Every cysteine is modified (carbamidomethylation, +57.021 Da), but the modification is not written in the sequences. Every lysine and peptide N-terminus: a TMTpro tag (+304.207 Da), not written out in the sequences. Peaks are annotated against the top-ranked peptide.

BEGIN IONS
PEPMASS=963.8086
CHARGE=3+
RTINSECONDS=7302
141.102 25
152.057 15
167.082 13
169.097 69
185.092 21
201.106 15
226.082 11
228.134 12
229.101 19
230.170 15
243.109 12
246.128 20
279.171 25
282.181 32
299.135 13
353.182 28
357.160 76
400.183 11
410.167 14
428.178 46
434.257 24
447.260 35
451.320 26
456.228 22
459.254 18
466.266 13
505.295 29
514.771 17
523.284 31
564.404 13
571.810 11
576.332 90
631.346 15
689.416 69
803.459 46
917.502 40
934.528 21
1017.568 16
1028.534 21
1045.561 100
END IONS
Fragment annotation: {"141.10": "int(PA-CO)", "167.08": "int(PS-H2O)", "169.10": "int(PA)", "185.09": "int(PS)", "201.11": "int(PM-CO)", "228.13": "int(LN)", "229.10": "int(PM)", "243.11": "int(NQ)", "279.17": "y2", "282.18": "int(PAL)", "299.14": "int(PSN)", "353.18": "int(PSPA)", "357.16": "int(QPM)", "428.18": "int(EPSN)", "434.26": "b1", "447.26": "y4", "456.23": "int(PMQV)", "466.27": "int(PSPAL)", "505.30": "b2", "576.33": "b3", "631.35": "y6", "689.42": "b4", "803.46": "b5", "917.50": "b6", "1017.57": "a7", "1028.53": "b7-NH3", "1045.56": "b7"}
Candidates:
#1 EAALNNQPMQVMAEPSNEPSPALF, probability 90%
Formula: C119[13C]7H198N30[15N]2O41S2
Monoisotopic mass: 2888.4009 Da
Precursor mass error: +1.1 ppm
Matched intensity: 81%
Bonds covered: 10 of 23
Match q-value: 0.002
Organism: Homo sapiens
Specificity: one end was not made by the enzyme
Order taken from the database: P8-E18, P19-S20, P21-A22, L23-F24

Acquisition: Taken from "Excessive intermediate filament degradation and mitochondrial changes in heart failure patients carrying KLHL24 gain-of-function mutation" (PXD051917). The biological material was derived from Homo sapiens. Enzyme used for proteolysis: trypsin. Recorded with HCD fragmentation (instrument: Orbitrap Exploris 480).